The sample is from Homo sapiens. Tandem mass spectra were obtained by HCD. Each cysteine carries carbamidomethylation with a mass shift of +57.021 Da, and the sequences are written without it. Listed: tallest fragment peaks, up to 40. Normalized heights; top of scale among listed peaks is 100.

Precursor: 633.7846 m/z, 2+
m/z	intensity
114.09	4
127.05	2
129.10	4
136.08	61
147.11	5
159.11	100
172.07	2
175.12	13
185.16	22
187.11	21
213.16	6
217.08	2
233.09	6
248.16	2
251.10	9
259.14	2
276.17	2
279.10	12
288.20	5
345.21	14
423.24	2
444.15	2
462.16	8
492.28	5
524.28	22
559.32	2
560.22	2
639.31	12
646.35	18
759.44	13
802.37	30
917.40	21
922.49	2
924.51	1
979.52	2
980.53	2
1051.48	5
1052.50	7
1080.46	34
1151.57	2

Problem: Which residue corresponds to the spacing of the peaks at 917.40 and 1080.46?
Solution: Measured gap 163.06 versus residue mass 163.06: a match to tyrosine (Y).

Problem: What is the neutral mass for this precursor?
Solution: 1265.555 Da, i.e. (m/z − 1.00728) × 2.

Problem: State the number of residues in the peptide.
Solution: Length: 10 residues.

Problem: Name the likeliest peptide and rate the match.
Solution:
- SVYDYDTFTR (0.99)

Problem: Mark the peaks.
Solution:
- y1, 175.12
- y2, 276.17
- y3, 423.24
- y4, 524.28
- y5, 639.31
- y6, 802.37
- y7, 917.40
- y8, 1080.46
- b2, 187.11
- y2-NH3, 259.14
- a2, 159.11
- internal DT, 217.08
- internal YD-CO, 251.10
- internal YD, 279.10
- imm Y, 136.08

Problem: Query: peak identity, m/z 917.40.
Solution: m/z 917.40 represents y7, namely the last 7 residues (DYDTFTR), charge 1+.